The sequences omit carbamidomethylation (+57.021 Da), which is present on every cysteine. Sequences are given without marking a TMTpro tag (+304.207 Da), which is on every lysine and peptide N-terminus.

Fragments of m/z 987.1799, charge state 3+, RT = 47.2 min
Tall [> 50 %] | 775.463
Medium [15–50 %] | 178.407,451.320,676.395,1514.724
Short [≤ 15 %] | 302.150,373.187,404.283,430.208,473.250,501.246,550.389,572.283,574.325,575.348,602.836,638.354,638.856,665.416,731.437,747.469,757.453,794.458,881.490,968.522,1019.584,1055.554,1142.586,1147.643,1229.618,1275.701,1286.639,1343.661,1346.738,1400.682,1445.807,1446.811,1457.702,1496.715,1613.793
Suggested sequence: VGNTVPFGAGAAVGGGGGSSSSSEDVK
ID confidence: very strong
PTMs: only the fixed ones; Theoretical neutral mass: 2958.5180 Da; Error: -0.0 ppm; Explained intensity: 85%; Cleavages seen: 22 of 26; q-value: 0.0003; Protein's organism: Homo sapiens; Neutral mass: 2958.518 Da
Peak assignments: b5 775.463; y1 451.320; y14 1514.724; b4 676.395; y2 550.389; int(PFGAG) 430.208; int(PFGAGA) 501.246; y5 881.490; y6 968.522; y3 665.416; b5-H2O 757.453; y7 1055.554; int(PFG) 302.150; y8 1142.586; a5 747.469; int(PFGA) 373.187; y13 1457.702; y4 794.458; b12 1346.738; b7 1019.584; b9 1147.643; b11 1275.701; b1 404.283; y11 1343.661; b13+i 1446.811; y12 1400.682; b13 1445.807; y9 1229.618; y15 1613.793; y10 1286.639; b3 575.348; y14-H2O 1496.715

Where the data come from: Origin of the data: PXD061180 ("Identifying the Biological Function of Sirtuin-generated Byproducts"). Organism(s): Homo sapiens. Conditions of this sample: strain: HCT116; material: cell lysate; extract: soluble fraction after 48-58 °C heat gradient; multiplexed treatments: water control, O-acetyl-ADP-ribose, ADP-ribose, nicotinamide, NAD, AMP (1 mM each). Cleaved with trypsin. Instrument: Orbitrap Fusion Lumos, HCD.